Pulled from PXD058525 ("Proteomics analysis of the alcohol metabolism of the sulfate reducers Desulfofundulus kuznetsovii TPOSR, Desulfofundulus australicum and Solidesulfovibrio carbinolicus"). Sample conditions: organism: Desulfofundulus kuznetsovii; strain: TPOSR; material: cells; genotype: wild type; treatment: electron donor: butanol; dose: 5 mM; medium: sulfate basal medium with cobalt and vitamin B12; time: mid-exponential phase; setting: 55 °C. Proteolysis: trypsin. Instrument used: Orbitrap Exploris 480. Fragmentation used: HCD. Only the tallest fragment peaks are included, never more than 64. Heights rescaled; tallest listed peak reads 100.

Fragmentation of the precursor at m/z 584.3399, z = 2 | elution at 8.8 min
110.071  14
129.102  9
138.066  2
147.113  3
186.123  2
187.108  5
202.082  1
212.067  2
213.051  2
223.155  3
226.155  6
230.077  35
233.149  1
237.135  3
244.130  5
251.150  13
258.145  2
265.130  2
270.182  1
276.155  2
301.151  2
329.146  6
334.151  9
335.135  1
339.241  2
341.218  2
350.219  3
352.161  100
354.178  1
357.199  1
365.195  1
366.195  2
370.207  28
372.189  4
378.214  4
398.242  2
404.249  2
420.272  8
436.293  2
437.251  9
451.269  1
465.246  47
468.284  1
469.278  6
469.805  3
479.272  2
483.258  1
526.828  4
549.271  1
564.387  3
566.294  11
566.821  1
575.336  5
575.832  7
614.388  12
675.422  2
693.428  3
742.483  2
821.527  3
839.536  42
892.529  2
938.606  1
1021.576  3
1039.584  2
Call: DNVPKPIKEK
Probability: 0.99
PTMs: none
Molecular formula: C52H90N14O16
Theoretical neutral mass: 1166.6659 Da
Precursor mass error: -0.6 ppm
Intensity explained: 36%
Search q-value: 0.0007
Peptide ends: one end was not made by the enzyme
Order taken from the database: P6-I7
Identified fragments: y1+ at 147.113, y2+ at 276.155, y3+ at 404.249, y5+ at 614.388, y6+ at 742.483, y7+ at 839.536, y7++ at 420.272, y8+ at 938.606, y8++ at 469.805, y9++ at 526.828, b2+ at 230.077, b3+ at 329.146, b8+ at 892.529, b9+ at 1021.576, y1-H2O+ at 129.102, y2-H2O+ at 258.145, y7-H2O+ at 821.527, b2-H2O+ at 212.067, b2-NH3+ at 213.051, a2+ at 202.082, a3+ at 301.151, parent-H2O++ at 575.336, parent-NH3++ at 575.832, internal KPI at 339.241, internal PKPI at 436.293, internal PIKE at 468.284, internal PKPIK at 564.387, internal PKPIKE at 693.428